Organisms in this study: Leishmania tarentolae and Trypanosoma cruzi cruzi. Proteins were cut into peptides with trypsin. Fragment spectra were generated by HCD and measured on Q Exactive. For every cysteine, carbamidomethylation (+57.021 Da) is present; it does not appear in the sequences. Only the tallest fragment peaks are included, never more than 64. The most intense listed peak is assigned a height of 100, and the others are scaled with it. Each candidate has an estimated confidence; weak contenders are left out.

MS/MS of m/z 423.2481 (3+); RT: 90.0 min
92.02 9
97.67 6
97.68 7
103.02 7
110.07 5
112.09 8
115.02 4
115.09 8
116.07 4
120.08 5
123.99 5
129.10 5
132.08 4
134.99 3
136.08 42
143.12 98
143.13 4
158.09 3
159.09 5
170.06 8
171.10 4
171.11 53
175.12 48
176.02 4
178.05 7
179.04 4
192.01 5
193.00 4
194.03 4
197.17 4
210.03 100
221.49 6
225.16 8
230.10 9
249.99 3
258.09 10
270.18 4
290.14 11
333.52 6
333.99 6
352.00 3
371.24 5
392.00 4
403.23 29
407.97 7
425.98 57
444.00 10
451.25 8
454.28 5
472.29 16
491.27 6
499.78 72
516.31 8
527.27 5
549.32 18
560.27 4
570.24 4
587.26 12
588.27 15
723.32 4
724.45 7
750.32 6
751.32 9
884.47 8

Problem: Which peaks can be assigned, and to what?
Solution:
a2 143.12
y8(2+) 499.78
b2 171.11
y1 175.12
y9(2+) 549.32
y4 472.29
int(PC) 258.09
int(PC-CO) 230.10
y7-NH3 884.47
y7(2+) 451.25
imm. R-NH3 112.09
y6-NH3 724.45
y8(3+) 333.52
y8-NH3(2+) 491.27
int(PCLR) 527.27
y4-H2O 454.28
y6(2+) 371.24
b3 270.18
y1-NH3 158.09

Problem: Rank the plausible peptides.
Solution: GLVPCLRPLSR (0.99)
Probably mixed in: WRDEYLLDR/3 at m/z 422.55, with y2 290.14, y3 403.23, y4 516.31, b4 587.26, b5 750.32